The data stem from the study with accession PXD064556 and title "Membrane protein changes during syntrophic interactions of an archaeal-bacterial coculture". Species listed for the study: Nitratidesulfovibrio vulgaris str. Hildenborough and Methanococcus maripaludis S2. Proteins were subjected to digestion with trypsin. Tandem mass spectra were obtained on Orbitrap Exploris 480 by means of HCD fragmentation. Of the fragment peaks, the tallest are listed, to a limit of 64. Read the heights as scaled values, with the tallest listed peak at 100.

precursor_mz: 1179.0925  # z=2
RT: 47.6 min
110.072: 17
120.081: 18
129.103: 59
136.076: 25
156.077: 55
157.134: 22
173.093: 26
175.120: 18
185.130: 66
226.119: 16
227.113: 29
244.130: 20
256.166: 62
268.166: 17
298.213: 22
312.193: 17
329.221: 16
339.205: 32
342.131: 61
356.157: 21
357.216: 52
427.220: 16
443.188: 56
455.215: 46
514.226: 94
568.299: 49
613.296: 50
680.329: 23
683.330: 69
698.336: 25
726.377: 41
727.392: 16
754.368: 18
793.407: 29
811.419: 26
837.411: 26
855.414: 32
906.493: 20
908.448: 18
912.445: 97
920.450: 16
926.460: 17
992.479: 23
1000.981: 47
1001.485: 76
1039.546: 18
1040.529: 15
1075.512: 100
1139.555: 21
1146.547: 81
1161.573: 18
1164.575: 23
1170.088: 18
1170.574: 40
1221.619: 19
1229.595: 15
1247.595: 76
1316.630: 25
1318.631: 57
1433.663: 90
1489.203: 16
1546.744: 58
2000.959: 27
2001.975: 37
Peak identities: y10 1075.512, y9 912.445, y5 514.226, y14 1433.663, y11 1146.547, y19++ isotope 1001.485, y12 1247.595, int. PEDLLD 683.330, b2 185.130, b3 256.166, int. PED 342.131, y15 1546.744, y13 1318.631, y4 443.188, y1 156.077, b4 357.216, y6 613.296, int. PEDLL 568.299, y19++ 1000.981, int. PEDL 455.215, y7 726.377, prec-NH3++ 1170.574, b20 2001.975, y8 855.414, b4-H2O 339.205, y2 227.113, b8-H2O 793.407, y19 2000.959, int. AT 173.093, b8 811.419, y8-H2O 837.411, imm Y 136.076, b7 698.336, b7-H2O 680.329, a2 157.134, y3 356.157, int. AAT 244.130, b9-H2O 906.493, b10 1039.546, prec-H2O++ 1170.088, imm H 110.072, a4 329.221, int. AAT-H2O 226.119, y12-H2O 1229.595
Sequences that fit:
1. LAATPEDLLDATAYGELVASEAH (confident, 99%)
Elemental formula: C103H161N25O38
Calculated mass: 2356.1434 Da
Precursor error: +11.5 ppm
Matched intensity: 83%
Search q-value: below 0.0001
Species: Nitratidesulfovibrio vulgaris
Measured neutral mass: 2356.170 Da